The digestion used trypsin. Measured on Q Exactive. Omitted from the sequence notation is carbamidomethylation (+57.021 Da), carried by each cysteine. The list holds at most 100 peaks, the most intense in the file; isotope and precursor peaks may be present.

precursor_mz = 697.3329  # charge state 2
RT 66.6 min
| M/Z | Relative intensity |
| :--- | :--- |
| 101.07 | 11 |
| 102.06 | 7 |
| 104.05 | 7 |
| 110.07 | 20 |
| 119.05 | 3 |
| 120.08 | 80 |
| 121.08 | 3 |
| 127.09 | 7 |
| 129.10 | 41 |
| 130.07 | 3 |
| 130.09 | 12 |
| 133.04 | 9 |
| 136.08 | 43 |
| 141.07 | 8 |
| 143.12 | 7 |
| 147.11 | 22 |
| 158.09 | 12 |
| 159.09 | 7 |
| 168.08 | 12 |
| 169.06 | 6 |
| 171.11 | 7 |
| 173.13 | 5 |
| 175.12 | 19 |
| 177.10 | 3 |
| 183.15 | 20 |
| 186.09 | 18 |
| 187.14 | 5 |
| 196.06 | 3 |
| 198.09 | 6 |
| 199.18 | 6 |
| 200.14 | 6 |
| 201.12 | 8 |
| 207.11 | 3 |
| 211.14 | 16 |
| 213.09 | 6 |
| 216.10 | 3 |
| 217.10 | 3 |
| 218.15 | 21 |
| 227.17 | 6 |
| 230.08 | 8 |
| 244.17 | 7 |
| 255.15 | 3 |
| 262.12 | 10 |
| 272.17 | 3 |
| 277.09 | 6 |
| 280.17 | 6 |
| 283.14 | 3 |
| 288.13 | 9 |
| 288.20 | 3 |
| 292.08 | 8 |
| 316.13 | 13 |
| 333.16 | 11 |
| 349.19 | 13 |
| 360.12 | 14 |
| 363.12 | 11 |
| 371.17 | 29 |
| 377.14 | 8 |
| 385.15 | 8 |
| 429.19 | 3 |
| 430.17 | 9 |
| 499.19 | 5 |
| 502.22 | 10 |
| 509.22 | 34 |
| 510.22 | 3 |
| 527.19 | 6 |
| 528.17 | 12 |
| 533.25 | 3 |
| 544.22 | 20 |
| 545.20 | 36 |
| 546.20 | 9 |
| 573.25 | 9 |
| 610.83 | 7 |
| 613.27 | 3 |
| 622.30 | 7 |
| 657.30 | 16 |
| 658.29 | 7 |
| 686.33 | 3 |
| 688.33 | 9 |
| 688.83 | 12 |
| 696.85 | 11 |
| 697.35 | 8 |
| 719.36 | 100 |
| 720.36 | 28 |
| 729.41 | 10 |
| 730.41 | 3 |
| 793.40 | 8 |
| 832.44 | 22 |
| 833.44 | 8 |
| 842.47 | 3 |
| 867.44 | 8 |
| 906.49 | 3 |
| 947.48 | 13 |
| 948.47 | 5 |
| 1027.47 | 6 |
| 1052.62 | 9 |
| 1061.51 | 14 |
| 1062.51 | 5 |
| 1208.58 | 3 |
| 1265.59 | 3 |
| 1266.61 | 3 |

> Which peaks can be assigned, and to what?
719.36,y(6)
120.08,immonium F
129.10,y(1)-H2O
545.20,b(5)-NH3
509.22,y(4)
371.17,int(PIC)
720.36,y(6) M+1
832.44,y(7)
147.11,y(1)
218.15,y(2)
183.15,int(LP-CO)
544.22,b(5)-H2O
186.09,b(2)
211.14,int(LP)
657.30,b(6)-H2O
1061.51,y(9)
316.13,b(3)-NH3
349.19,y(3)
947.48,y(8)
168.08,b(2)-H2O
688.83,parent-H2O++ M+1
130.09,y(1)-NH3
158.09,a(2)
333.16,b(3)
101.07,a(1)
363.12,int(CMA)
262.12,int(FN)
502.22,int(PICM)
688.33,parent-H2O++
546.20,b(5)-NH3 M+1
573.25,int(PICMA)
133.04,immonium C(cam)
430.17,b(4)-NH3
867.44,b(8)-H2O
377.14,int(FND)
833.44,y(7) M+1
201.12,y(2)-NH3
230.08,int(ND)
292.08,int(CM)
622.30,y(5)
104.05,immonium M
169.06,b(2)-NH3
200.14,y(2)-H2O
1027.47,b(9)-H2O
948.47,y(8) M+1
121.08,immonium F M+1
1208.58,y(10)
510.22,y(4) M+1
1265.59,y(11)
429.19,b(4)-H2O

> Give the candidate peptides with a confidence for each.
QGFNDLPICMAK (almost certain, 99%)